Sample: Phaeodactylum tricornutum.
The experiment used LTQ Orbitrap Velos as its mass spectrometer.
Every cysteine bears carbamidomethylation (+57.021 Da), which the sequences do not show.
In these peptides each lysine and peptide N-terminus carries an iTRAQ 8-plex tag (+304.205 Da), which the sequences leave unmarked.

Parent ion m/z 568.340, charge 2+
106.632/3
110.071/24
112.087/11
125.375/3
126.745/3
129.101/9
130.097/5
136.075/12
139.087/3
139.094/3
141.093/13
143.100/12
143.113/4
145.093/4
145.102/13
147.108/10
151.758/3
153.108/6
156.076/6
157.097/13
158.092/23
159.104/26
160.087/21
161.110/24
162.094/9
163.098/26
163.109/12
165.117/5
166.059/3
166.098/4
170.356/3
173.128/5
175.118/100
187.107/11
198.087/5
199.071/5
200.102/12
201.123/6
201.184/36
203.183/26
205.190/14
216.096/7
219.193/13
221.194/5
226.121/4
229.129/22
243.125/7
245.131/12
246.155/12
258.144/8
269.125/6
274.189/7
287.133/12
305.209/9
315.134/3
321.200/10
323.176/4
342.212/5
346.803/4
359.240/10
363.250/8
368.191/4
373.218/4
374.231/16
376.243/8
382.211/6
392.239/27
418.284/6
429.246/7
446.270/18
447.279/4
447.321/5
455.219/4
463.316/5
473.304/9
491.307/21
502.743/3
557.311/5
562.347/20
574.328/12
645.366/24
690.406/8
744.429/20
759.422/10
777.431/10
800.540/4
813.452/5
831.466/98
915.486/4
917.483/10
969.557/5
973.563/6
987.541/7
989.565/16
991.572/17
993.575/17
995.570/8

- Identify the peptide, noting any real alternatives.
  SVAQSLAR
Est. probability: 0.99
Runners-up: none close

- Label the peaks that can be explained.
  112.087 imm(R-NH3)
158.092 y1-NH3+
175.118 y1+
229.129 y2-NH3+
246.155 y2+
269.125 AQS-H2O internal
287.133 AQS internal
305.209 intact tag
342.212 y3-NH3+
359.240 y3+
392.239 b1+
429.246 y4-NH3+
446.270 y4+
447.279 y4+ isotope
463.316 a2+
473.304 b2-H2O+
491.307 b2+
557.311 y5-NH3+
562.347 b3+
574.328 y5+
645.366 y6+
690.406 b4+
744.429 y7+
759.422 b5-H2O+
777.431 b5+

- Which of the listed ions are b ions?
  b1, b2, b3, b4 and b5.

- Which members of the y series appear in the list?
  y1, y2, y3, y4, y5, y6 and y7.